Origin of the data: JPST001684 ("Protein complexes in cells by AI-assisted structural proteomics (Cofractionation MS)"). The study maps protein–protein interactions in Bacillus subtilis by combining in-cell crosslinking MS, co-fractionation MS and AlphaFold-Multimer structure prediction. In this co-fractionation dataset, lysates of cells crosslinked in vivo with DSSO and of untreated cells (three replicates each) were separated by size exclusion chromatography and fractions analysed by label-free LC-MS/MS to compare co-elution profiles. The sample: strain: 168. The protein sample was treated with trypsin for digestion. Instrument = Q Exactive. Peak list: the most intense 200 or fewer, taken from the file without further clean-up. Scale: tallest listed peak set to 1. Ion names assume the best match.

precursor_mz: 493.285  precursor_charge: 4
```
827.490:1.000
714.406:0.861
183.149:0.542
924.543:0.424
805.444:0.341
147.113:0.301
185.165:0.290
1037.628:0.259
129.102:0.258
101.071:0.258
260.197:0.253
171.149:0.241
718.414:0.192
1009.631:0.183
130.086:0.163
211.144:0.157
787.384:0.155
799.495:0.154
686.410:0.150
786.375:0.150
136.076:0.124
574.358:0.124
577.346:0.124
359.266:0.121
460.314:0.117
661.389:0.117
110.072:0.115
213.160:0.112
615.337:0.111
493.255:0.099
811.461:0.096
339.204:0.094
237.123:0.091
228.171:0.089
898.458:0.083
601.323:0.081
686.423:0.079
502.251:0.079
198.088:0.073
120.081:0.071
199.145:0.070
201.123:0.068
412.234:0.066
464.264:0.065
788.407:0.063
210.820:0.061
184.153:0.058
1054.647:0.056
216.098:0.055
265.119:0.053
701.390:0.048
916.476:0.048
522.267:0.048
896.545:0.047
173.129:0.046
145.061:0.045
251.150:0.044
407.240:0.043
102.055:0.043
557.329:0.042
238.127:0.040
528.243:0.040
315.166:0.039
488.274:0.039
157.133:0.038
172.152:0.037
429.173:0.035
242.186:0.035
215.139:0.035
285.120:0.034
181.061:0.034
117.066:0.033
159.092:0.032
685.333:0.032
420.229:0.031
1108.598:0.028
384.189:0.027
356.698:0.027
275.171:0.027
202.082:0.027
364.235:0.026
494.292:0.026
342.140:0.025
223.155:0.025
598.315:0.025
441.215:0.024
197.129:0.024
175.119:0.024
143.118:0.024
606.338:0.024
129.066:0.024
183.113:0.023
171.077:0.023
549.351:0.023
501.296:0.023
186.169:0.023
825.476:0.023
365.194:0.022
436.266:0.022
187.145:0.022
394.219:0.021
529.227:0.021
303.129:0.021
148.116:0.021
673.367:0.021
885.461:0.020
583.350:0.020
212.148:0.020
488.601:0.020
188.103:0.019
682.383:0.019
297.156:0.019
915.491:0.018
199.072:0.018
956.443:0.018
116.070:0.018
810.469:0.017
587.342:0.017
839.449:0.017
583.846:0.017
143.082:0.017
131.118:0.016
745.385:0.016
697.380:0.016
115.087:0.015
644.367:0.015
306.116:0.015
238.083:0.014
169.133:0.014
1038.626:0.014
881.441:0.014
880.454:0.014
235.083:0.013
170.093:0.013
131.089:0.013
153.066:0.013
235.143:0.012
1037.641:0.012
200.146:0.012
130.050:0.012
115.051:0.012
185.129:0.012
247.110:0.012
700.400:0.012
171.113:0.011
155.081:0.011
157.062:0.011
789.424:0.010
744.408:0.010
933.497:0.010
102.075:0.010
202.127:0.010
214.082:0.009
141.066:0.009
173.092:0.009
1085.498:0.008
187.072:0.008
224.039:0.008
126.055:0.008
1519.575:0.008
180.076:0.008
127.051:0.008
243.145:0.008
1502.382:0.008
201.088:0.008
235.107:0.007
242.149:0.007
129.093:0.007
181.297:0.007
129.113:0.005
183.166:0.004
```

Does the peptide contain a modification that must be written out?
None to report.

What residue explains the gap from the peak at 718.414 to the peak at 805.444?
A difference of 87.030 is observed; it matches serine (S), residue mass 87.032.

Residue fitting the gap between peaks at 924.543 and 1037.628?
The gap equals 113.085 and corresponds to leucine or isoleucine (L/I), which has a residue mass of 113.084.

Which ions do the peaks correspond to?
* 147.11 = y(1)
* 260.20 = y(2)
* 359.27 = y(3)
* 460.31 = y(4)
* 574.36 = y(5)
* 661.39 = y(6)
* 718.41 = y(7)
* 805.44 = y(8)
* 933.50 = y(9)
* 213.16 = b(2)
* 464.26 = b(4)
* 577.35 = b(5)
* 714.41 = b(6)
* 827.49 = b(7)
* 924.54 = b(8)
* 1037.63 = b(9)
* 583.35 = b(10)++
* 129.10 = y(1)-H2O
* 130.09 = y(1)-NH3
* 242.19 = y(2)-H2O
* 557.33 = y(5)-NH3
* 644.37 = y(6)-NH3
* 700.40 = y(7)-H2O
* 701.39 = y(7)-NH3
* 394.22 = y(8)-H2O++
* 915.49 = y(9)-H2O
* 916.48 = y(9)-NH3
* 697.38 = b(6)-NH3
* 810.47 = b(7)-NH3
* 185.17 = a(2)
* 436.27 = a(4)
* 549.35 = a(5)
* 686.41 = a(6)
* 799.50 = a(7)
* 896.55 = a(8)
* 1009.63 = a(9)
* 117.07 = internal SG-CO
* 127.05 = internal SG-H2O
* 145.06 = internal SG
* 173.13 = internal TV-CO
* 183.11 = internal TV-H2O
* 183.15 = internal IP-CO
* 188.10 = internal QS-CO
* 198.09 = internal QS-H2O
* 201.12 = internal TV
* 202.08 = internal SN
* 211.14 = internal IP
* 216.10 = internal QS
* 223.16 = internal HL-CO
* 242.15 = internal IQ
* 251.15 = internal HL
* 285.12 = internal SNT-H2O
* 297.16 = internal NTV-H2O
* 303.13 = internal SNT
* 315.17 = internal NTV
* 339.20 = internal PIQ
* 364.24 = internal LHI
* 365.19 = internal NHL
* 501.30 = internal HLHI
* 502.25 = internal NHLH
* 101.07 = imm Q
* 110.07 = imm H
* 102.08 = imm Q M+1
* 131.09 = y(1)-NH3 M+1
* 148.12 = y(1) M+1
* 184.15 = internal IP-CO M+1
* 186.17 = a(2) M+1
* 202.13 = internal TV M+1
* 212.15 = internal IP M+1
* 1038.63 = b(9) M+1

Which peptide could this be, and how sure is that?
IVNHLHIPIQSGSNTVLK [99%]

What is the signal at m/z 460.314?
m/z 460.314 is assigned as y(4), that is, the last 4 residues (TVLK), charge 1+.

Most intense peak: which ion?
mz=827.490; ion=b(7); description=the first 7 residues (IVNHLHI), charge 1+